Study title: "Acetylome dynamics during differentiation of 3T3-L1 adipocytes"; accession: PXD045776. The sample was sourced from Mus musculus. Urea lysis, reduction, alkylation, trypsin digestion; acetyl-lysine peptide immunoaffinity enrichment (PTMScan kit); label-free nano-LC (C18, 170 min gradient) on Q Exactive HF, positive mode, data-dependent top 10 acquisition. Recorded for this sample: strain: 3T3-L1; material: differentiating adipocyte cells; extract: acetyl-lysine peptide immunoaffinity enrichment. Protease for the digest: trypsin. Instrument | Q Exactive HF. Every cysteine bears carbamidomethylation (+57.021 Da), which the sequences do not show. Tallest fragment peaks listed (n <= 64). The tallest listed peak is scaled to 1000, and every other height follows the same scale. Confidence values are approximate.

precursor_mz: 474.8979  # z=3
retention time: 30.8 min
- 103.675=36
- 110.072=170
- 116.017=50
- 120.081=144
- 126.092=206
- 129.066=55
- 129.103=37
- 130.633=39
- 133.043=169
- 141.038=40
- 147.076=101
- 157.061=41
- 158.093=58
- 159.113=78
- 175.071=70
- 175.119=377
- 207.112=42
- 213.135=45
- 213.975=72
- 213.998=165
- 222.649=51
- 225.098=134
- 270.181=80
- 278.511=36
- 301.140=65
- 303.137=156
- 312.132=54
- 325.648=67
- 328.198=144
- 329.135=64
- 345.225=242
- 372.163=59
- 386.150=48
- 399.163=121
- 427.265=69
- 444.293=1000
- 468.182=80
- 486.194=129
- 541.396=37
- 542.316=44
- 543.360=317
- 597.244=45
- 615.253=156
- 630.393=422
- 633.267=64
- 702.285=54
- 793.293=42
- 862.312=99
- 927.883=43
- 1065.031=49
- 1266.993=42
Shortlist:
- SSSHSFCSVVK[Acetyl]R, 0.99
PTMs: acetylation on K11
Elemental formula: C59H95N19O20S
Precursor error: -0.2 ppm
Share of listed intensity explained: 76%
Bonds covered: 9 of 11
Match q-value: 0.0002
Protein match: Swi5-dependent recombination DNA repair protein 1 homolog (Sfr1, Q8BP27)
Organism: Mus musculus
Residues the ladder does not order: S3-H4
Peaks accounted for: H immonium = 110.072 | F immonium = 120.081 | K(ac)-NH3 immonium = 126.092 | C(cam) immonium = 133.043 | a2 = 147.076 | b2-H2O = 157.061 | y1-NH3 = 158.093 | b2 = 175.071 | y1 = 175.119 | y3(2+) = 222.649 | SH internal = 225.098 | VK[Acetyl] internal = 270.181 | SSH internal = 312.132 | y2-NH3 = 328.198 | y2 = 345.225 | b4 = 399.163 | y3-NH3 = 427.265 | y3 = 444.293 | b5-H2O = 468.182 | b5 = 486.194 | y4 = 543.360 | b6-H2O = 615.253 | y5 = 630.393 | b6 = 633.267 | b7 = 793.293 | b8-H2O = 862.312